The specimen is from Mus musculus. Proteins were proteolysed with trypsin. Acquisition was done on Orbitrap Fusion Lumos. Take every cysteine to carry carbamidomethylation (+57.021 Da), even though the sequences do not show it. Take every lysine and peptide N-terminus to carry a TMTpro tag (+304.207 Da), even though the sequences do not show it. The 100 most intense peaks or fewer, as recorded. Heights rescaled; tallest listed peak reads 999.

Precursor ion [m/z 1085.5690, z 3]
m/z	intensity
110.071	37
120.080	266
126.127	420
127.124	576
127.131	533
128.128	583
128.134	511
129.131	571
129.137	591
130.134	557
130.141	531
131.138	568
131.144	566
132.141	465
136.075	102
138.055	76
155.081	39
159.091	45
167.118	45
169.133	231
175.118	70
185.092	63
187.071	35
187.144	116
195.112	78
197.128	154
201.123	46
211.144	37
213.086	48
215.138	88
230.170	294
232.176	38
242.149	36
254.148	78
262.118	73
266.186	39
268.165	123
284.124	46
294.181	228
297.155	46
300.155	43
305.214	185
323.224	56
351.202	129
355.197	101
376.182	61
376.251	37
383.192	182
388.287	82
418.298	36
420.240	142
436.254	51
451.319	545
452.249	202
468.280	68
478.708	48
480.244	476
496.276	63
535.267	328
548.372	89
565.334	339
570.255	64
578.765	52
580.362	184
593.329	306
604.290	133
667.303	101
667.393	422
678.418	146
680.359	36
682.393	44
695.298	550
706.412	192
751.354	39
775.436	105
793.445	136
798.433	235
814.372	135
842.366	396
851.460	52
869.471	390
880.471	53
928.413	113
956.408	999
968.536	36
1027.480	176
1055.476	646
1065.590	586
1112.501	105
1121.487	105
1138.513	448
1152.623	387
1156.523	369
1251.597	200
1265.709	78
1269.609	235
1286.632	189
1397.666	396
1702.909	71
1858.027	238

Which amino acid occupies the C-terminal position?
Lysine, i.e. K.

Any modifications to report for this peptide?
No, none to report.

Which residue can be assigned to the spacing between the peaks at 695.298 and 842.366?
Delta = 147.068; match: phenylalanine (F) (residue mass 147.068).

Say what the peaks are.
451.32 -> y1 +K; 580.36 -> y2 +E; 667.39 -> y3 +S; 798.43 -> y4 +M; 869.47 -> y5 +A; 968.54 -> y6 +V; 1065.59 -> y7 +P; 1152.62 -> y8 +S; 1265.71 -> y9 +L; 1858.03 -> y15; 420.24 -> b1 +D; 535.27 -> b2 +D; 695.30 -> b3 +C; 842.37 -> b4 +F; 956.41 -> b5 +N; 1055.48 -> b6 +V; 1156.52 -> b7 +T; 1269.61 -> b8 +L; 1397.67 -> b9 +Q; 851.46 -> y5-H2O; 1138.51 -> b7-H2O; 1251.60 -> b8-H2O; 667.30 -> a3; 814.37 -> a4; 928.41 -> a5; 1027.48 -> a6; 167.12 -> internal-PP-CO; 169.13 -> internal-PV-CO; 185.09 -> internal-SP; 187.07 -> internal-GE; 187.14 -> internal-TL-CO; 195.11 -> internal-PP; 197.13 -> internal-PV; 201.12 -> internal-VT; 215.14 -> internal-TL; 242.15 -> internal-LQ; 254.15 -> internal-PVG; 262.12 -> internal-FN; 268.17 -> internal-PVA; 294.18 -> internal-PPV; 300.16 -> internal-GEL; 351.20 -> internal-PPVG; 355.20 -> internal-SPVA; 383.19 -> internal-PVGE; 436.25 -> internal-LQPP; 480.24 -> internal-PPVGE; 496.28 -> internal-PVGEL; 593.33 -> internal-PPVGEL; 120.08 -> immonium F; 305.21 -> whole tag; 126.13 -> reporter; 127.12 -> reporter; 127.13 -> reporter; 128.13 -> reporter; 128.13 -> reporter; 129.13 -> reporter; 129.14 -> reporter; 130.13 -> reporter; 130.14 -> reporter; 131.14 -> reporter; 131.14 -> reporter; 132.14 -> reporter

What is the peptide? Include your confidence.
DDCFNVTLQPPVGELLSPVAMSEK
Match confidence: firm, 99%

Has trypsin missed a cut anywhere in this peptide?
Zero.

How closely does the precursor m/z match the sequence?
The error is -0.2 ppm, given a calculated m/z of 1085.5693.

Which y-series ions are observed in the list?
y1, y2, y3, y4, y5, y6, y7, y8, y9 and y15.